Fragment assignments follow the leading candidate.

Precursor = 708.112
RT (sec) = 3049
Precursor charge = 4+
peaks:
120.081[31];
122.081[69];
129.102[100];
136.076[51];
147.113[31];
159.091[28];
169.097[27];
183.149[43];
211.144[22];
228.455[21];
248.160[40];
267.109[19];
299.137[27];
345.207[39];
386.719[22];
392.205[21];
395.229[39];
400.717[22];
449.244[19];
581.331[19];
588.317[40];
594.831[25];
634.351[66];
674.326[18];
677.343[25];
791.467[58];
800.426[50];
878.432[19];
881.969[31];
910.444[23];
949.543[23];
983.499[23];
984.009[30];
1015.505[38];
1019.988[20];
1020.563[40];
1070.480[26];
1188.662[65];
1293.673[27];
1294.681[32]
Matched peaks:
120.08,imm(F)
129.10,y1-H2O
147.11,y1
169.10,b2-NH3
183.15,internal PL-CO
211.14,internal PL
248.16,y2
392.21,b8-NH3²⁺
395.23,y3
400.72,b8²⁺
449.24,b9²⁺
581.33,y5
594.83,y12²⁺
677.34,y19³⁺
791.47,y7
800.43,b8
910.44,y17²⁺
949.54,y9
1015.51,y19²⁺
1019.99,b20²⁺
1020.56,y10
1188.66,y12
Peptide call: KGTGKEQAPLEM(ox)SMHPAASAPLSVFTK
Probability correct: 50%
Next best: KGTGKEQAPLEMSM(ox)HPAASAPLSVFTK 40%
Localization is not certain.
Source protein: Transcription initiation factor TFIID subunit 2 (TAF2, Q6P1X5)
Protein positions: 1110-1136
Precursor neutral mass: 2828.419 Da

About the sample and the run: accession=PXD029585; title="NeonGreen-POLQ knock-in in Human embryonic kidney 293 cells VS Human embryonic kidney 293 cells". Origin (species): Homo sapiens. Recorded for this sample: strain: HEK-293T; material: nuclear extract; extract: mNeonGreen-Trap immunoprecipitation. Digestion enzyme: trypsin. Spectra were acquired by HCD fragmentation; the instrument was Orbitrap Exploris 480.